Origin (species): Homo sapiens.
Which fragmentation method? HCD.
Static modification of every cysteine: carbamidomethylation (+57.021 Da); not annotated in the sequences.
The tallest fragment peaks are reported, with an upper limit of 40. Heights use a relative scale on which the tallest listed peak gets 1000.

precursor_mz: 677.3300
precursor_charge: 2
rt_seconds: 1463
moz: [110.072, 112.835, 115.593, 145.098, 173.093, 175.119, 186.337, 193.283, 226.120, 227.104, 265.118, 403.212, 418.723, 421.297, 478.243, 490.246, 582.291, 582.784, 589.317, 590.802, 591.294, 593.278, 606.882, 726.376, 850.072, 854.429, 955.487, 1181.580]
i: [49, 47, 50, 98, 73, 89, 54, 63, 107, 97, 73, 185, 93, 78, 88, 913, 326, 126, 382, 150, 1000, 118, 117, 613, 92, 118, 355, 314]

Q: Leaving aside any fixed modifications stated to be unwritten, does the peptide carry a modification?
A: Yes, as follows: deamidation on Q4.

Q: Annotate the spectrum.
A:
110.072	Imm-H
145.098	a2
173.093	b2
175.119	y1
227.104	internal PQ[Deamidated]
403.212	y3
478.243	y8^2+
490.246	y4
582.291	y10-18^2+
582.784	y10-17^2+
589.317	y5
591.294	y10^2+
726.376	y6
854.429	y7
955.487	y8
1181.580	y10

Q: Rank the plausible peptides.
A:
#1 TAPQ[Deamidated]TQHVSPMR	strong

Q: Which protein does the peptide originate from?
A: Elongation factor 1-delta (EEF1D, P29692), residues 125 to 136.

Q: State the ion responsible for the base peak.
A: The signal at m/z 591.294 corresponds to y10^2+, namely the last 10 residues (PQTQHVSPMR), charge 2+.

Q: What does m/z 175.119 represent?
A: At m/z 175.119 the ion is y1, which denotes the last residue (R), charge 1+.